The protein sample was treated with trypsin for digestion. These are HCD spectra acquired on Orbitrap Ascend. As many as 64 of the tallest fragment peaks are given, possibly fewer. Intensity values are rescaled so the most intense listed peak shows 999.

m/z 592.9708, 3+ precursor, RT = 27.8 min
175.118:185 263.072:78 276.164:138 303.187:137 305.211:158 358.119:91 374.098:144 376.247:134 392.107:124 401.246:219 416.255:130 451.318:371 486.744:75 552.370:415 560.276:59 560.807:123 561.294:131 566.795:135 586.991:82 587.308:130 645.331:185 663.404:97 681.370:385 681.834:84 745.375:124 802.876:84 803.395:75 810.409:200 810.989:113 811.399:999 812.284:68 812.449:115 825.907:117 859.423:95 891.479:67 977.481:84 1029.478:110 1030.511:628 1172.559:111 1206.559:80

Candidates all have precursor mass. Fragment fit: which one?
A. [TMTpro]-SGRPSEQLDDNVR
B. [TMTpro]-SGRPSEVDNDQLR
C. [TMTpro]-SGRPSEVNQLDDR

Choice B ([TMTpro]-SGRPSEVDNDQLR).

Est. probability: 99%
Peak assignments: y1 175.12, y3 416.26, y5 645.33, y7 859.42, y10 1172.56, b3^2 303.19, b8^2 566.80, b11^2 745.38, precursor-NH3^3 587.31